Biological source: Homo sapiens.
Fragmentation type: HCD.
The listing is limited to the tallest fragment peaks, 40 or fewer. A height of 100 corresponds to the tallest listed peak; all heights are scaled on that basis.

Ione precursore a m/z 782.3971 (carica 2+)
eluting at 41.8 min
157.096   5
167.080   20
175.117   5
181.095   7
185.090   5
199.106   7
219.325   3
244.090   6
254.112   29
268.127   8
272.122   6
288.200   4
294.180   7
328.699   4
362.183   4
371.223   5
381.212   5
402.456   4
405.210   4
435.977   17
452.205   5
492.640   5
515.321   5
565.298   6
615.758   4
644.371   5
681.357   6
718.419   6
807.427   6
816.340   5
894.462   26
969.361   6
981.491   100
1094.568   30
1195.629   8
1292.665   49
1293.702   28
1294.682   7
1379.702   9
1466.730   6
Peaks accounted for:
157.096  a2
167.080  b2-H2O
175.117  y1
181.095  internal PT-H2O
185.090  b2
199.106  internal PT
244.090  internal EN
254.112  b3-H2O
272.122  b3
288.200  y2
452.205  b5-H2O
515.321  y4
565.298  b6-H2O
644.371  y5
681.357  y12-H2O++
807.427  y6
894.462  y7
981.491  y8
1094.568  y9
1195.629  y10
1292.665  y11
1379.702  y12
1466.730  y13
Proposed sequence: PSSPTISSYENLLR
ID confidence: 99%
Modifications: none; Chemical formula: C68H110N18O24; Theoretical neutral mass: 1562.7940 Da; Precursor mass error: -9.2 ppm; Matched intensity: 75%; Backbone bonds with an ion: 12 of 13; Source protein: Spindle and kinetochore-associated protein 3 (SKA3, Q8IX90); Precursor neutral mass: 1562.780 Da